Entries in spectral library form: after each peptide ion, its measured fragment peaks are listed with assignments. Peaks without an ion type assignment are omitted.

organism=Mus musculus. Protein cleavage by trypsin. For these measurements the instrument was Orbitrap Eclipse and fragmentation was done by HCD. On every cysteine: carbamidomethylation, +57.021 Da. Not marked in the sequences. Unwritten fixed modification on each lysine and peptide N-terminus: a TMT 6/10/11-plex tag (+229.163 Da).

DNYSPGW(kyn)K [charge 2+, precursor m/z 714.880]
136.076 6 immonium Y
230.170 100 intact tag
317.202 3 a1
345.155 2 int. PGW(kyn)
345.197 15 b1
376.276 23 y1
431.245 7 a2
459.240 14 b2
549.322 4 y2-NH3
566.349 2 y2
594.308 13 a3
622.303 8 b3
623.371 3 y3
681.339 6 a4
691.324 3 b4-H2O
709.335 7 b4
720.423 14 y4
807.454 4 y5
1053.478 1 b7
Match probability: 0.90

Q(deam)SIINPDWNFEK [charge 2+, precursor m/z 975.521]
120.081 6 immonium F
159.092 8 immonium W
173.128 3 int. SI-CO
185.092 2 int. PD-CO
201.123 3 int. SI
212.103 2 int. NP
213.087 6 int. PD
228.134 2 int. IN
230.170 100 intact tag
301.129 2 int. WN
327.130 2 int. NPD
331.218 15 a1
359.212 32 b1
376.275 34 y1
399.166 2 int. PDW
418.249 16 a2
428.234 7 b2-H2O
446.244 57 b2
487.307 3 y2-H2O
505.317 12 y2
513.208 4 int. NPDW
531.333 25 a3
541.317 6 b3-H2O
559.328 38 b3
644.417 5 a4
652.385 10 y3
672.412 18 b4
749.400 2 y4-NH3
758.460 4 a5
766.428 8 y4
786.454 15 b5
935.482 1 y5-NH3
952.506 12 y5
998.533 8 b7
1050.508 2 y6-NH3
1067.533 2 y6
1164.585 11 y7
1261.598 2 y8-NH3
1278.629 3 y8
Match probability: 0.99